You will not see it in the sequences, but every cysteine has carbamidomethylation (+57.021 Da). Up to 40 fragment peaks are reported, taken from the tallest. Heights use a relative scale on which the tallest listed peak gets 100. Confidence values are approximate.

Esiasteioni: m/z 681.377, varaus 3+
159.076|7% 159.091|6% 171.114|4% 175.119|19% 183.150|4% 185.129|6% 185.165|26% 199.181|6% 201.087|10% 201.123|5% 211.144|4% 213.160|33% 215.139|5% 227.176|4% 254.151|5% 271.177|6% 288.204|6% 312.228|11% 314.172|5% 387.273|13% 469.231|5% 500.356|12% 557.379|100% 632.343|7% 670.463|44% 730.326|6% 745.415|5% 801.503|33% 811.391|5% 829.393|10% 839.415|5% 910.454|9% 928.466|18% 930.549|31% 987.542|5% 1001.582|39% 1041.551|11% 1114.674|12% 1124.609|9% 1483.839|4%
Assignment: VLVVDDDTALAEMLGIVLR
Estimated confidence: firm, 99%
Theoretical neutral mass: 2041.1129 Da
From protein: DNA-binding response regulator MtrA (mtrA, A0ABY3Z6S1)
Taxon: Streptomyces rimosus
Precursor neutral mass: 2041.109 Da
Labelled peaks: int(LG) = 171.114, y1 = 175.119, int(AL) = 185.129, a2 = 185.165, int(AE) = 201.087, b2 = 213.160, y2-NH3 = 271.177, y2 = 288.204, b3 = 312.228, int(VVD) = 314.172, y3 = 387.273, y4 = 500.356, y5 = 557.379, y6 = 670.463, y7 = 801.503, b8-H2O = 839.415, b9-H2O = 910.454, b9 = 928.466, y8 = 930.549, y9 = 1001.582, b10 = 1041.551, y10 = 1114.674

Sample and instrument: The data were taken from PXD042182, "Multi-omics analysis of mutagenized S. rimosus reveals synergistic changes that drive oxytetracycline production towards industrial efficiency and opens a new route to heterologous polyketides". Source organism: Streptomyces rimosus subsp. rimosus. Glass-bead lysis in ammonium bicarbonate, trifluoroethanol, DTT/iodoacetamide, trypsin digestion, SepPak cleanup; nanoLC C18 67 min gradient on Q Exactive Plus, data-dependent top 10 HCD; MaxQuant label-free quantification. Digestion enzyme: trypsin. Peaks come from MaxQuant's processed lists, in which most multiply charged fragments are given as 1+.